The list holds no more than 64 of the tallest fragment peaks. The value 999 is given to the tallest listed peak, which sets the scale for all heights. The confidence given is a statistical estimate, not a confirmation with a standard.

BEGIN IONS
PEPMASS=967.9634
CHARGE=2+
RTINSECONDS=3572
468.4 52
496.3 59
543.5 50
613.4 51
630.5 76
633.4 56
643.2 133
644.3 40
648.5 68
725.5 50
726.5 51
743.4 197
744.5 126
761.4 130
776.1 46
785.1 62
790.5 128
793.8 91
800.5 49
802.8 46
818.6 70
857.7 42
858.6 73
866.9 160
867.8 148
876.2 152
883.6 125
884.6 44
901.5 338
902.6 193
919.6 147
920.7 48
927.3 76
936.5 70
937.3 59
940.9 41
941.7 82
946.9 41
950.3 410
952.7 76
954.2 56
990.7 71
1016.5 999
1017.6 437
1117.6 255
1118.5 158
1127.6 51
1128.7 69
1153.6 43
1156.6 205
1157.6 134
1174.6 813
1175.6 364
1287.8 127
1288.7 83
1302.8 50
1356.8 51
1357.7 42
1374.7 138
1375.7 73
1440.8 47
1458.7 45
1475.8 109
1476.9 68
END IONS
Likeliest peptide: IAFQTSLGTPEFFDM[+15.9949]SK
Probability: 0.99
Modifications: oxidation on M15
Molecular formula: C88H131N19O28S
Monoisotopic mass: 1933.9132 Da
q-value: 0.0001
Taxon: Trypanosoma brucei
Neutral mass: 1933.912 Da
Peak identities:
1016.5 y(8)
1174.6 y(10)
1017.6 y(8) iso1
1175.6 y(10) iso1
901.5 b(9)-H2O or y(7)-H2O
1117.6 y(9)
1156.6 y(10)-H2O
743.4 b(7)-H2O
1118.5 y(9) iso1
876.2 y(15)++
919.6 b(9) or y(7)
1374.7 y(12)
1157.6 y(10)-H2O iso1
643.2 y(5)
761.4 b(7)
790.5 y(6)
1287.8 y(11)
1475.8 y(13)
1288.7 y(11) iso1
630.5 b(6)-H2O
1375.7 y(12) iso1
818.6 b(8)
1128.7 b(11)-NH3
648.5 b(6)
1476.9 y(13) iso1
496.3 y(4)
1127.6 b(11)-H2O
1356.8 y(12)-H2O
543.5 b(5)-H2O
800.5 b(8)-H2O
1458.7 y(13)-NH3
644.3 y(5) iso1

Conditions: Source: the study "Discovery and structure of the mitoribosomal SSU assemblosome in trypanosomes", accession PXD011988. Biological source: Trypanosoma brucei brucei TREU927. Experimental condition: strain: TREU927; material: affinity-purified mitoribosomal small subunit assembly intermediate. Digestion was done with trypsin. The mass spectrometer used for acquisition was LTQ Orbitrap Elite. Low-resolution MS/MS; allow 0.5 m/z on fragment masses.